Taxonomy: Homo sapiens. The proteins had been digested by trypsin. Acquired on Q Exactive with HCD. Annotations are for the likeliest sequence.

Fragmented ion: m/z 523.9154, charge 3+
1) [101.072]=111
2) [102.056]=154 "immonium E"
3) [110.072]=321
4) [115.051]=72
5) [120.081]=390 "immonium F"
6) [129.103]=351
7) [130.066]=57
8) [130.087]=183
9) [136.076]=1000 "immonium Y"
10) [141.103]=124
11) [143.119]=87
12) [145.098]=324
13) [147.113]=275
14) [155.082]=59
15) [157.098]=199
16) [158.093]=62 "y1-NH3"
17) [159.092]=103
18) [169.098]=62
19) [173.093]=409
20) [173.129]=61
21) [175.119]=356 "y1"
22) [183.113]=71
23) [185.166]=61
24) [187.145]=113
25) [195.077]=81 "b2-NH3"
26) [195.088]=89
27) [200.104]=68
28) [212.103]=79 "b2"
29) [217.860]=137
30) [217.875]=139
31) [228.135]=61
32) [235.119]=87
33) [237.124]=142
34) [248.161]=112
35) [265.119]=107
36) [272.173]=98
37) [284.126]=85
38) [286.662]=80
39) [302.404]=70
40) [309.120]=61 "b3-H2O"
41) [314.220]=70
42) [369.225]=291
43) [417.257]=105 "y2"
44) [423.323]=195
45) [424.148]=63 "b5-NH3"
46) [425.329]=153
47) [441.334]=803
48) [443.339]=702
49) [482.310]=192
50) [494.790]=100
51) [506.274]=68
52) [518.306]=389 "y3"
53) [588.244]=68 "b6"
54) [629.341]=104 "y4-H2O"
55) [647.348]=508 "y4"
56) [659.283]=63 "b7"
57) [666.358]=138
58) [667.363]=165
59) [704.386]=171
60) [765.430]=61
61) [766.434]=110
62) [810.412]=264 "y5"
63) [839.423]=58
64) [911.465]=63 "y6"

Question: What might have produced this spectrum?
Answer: NPDGGFATYETK(gg)R (secure)

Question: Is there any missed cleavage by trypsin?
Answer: No, none.

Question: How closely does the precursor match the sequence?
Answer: With a calculated m/z of 523.9146, the error comes to +1.6 ppm.

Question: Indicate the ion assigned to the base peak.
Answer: The m/z 136.076 peak is immonium Y, meaning the immonium ion of tyrosine.

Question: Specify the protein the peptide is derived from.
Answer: Lanosterol synthase (LSS, P48449), residues 495 to 507.